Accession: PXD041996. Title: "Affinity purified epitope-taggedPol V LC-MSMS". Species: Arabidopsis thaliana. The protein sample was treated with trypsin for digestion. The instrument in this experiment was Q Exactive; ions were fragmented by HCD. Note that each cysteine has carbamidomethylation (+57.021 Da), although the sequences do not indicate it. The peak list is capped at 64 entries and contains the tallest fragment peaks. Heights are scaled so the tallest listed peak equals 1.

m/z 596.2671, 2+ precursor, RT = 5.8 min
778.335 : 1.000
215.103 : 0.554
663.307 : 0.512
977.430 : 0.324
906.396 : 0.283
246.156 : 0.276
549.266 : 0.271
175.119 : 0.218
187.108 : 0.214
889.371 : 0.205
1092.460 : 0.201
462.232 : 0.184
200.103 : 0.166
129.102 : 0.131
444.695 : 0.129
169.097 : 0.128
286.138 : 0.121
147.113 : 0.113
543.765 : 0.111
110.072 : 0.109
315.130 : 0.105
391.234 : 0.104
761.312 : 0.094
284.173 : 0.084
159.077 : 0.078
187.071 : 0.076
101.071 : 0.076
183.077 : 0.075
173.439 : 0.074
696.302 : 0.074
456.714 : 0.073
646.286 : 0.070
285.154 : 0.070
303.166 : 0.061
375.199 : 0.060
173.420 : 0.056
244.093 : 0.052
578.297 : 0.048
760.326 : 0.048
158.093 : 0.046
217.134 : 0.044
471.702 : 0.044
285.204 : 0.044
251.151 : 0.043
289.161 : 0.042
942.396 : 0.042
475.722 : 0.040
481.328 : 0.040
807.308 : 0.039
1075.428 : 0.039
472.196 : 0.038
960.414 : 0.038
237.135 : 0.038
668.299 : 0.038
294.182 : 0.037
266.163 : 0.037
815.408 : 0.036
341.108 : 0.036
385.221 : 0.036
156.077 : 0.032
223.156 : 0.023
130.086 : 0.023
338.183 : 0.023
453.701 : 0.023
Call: VDAQDNSSEAR
Match probability: 0.99
Modifications: none; Elemental formula: C45H74N16O22; Bond coverage: 10 of 10; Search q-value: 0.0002; Source protein: Vesicle-associated protein 1-2 (PVA12, Q9SHC8); Species: Arabidopsis thaliana; Observed mass: 1190.520 Da; Stretches of unproven order: none
Fragment ions:
imm. Q 101.071
y1-NH3 158.093
internal-DA-CO 159.077
y1 175.119
internal-DA 187.071
a2 187.108
internal-AQ 200.103
b2 215.103
internal-QD 244.093
y2 246.156
b3 286.138
internal-DAQ 315.130
y3 375.199
y8-H2O++ 444.695
y8++ 453.701
y4 462.232
y5 549.266
y6-NH3 646.286
y6 663.307
y7-H2O 760.326
y7-NH3 761.312
y7 778.335
y8-NH3 889.371
y8 906.396
y9 977.430
y10-NH3 1075.428
y10 1092.460